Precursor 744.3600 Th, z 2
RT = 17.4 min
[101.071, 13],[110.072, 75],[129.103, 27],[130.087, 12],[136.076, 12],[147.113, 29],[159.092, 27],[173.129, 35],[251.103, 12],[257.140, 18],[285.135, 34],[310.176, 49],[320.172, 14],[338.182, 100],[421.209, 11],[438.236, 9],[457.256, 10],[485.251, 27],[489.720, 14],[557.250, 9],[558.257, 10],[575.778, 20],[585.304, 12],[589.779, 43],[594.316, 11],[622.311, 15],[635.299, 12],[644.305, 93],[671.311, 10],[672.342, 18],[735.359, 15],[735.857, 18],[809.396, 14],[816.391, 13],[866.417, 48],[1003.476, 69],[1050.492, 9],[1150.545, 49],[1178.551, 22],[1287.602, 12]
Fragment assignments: {"y1 +K": 147.11, "y2 +Y": 310.18, "y3 +Q": 438.24, "y4 +F": 585.30, "y5 +S": 672.34, "y6 +H": 809.40, "y7 +G": 866.42, "y8 +H": 1003.48, "y9 +F": 1150.55, "y9^2": 575.78, "y10 +H": 1287.60, "y10^2": 644.31, "b3 +TVH": 338.18, "b4 +F": 485.25, "b5 +H": 622.31, "b7 +GH": 816.39, "b9 +SF": 1050.49, "b10 +Q": 1178.55, "b10^2": 589.78, "b11^2 +Y": 671.31, "y1-18": 129.10, "y1-17": 130.09, "y3-17": 421.21, "y10-18^2": 635.30, "b3-18": 320.17, "a2": 173.13, "a4": 457.26, "a5": 594.32, "prec-18^2": 735.36, "prec-17^2": 735.86, "internal HF-28": 257.14, "internal HF": 285.14, "imm(Q)": 101.07, "imm(H)": 110.07, "imm(Y)": 136.08}
Candidate peptides:
* TVHFHGHSFQYK: 90%
Modifications: none | Elemental formula: C70H94N20O17 | Calculated mass: 1486.7106 Da | Observed mass: 1486.705 Da | Residues the ladder does not order: T1-V2

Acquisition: organism=Homo sapiens. The sample: material: blood plasma. Tandem mass spectra were obtained by HCD.